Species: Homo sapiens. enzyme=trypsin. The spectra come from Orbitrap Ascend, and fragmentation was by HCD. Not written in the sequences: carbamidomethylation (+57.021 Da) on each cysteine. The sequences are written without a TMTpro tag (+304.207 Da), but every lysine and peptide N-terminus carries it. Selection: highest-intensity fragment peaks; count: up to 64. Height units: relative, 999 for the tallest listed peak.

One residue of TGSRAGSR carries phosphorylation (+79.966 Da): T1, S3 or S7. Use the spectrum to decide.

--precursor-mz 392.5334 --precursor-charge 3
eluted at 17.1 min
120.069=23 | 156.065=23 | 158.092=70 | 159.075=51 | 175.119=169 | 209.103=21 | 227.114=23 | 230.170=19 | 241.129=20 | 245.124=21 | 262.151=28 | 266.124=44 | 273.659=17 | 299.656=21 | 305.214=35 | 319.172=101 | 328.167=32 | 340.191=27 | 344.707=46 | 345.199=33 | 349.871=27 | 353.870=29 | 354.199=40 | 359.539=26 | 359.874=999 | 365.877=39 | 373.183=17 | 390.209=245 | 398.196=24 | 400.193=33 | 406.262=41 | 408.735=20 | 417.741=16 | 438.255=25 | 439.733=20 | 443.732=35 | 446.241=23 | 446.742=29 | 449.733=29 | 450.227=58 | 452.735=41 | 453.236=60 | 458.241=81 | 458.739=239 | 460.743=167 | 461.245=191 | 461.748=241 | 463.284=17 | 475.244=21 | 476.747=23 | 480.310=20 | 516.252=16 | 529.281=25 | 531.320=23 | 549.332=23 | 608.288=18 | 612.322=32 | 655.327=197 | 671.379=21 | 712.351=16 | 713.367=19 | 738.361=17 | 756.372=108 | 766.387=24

b1 at 406.262 and b2 at 463.284 will fit S3 but will not fit T1. ion(s): y2 at 262.151, y3 at 319.172 and y4 at 390.209 | fits: S3 | does not fit: S7. The site of modification is S3; the peptide is TGS(+79.97)RAGSR.

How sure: 0.98
Labelled peaks:
175.12 y1
262.15 y2
319.17 y3
390.21 y4
273.66 y5++
406.26 b1
463.28 b2
158.09 y1-NH3
245.12 y2-NH3
373.18 y4-NH3
529.28 y5-NH3
344.71 b4-H3PO4++
408.74 b6-H3PO4++
359.87 p-H3PO4+++
305.21 intact tag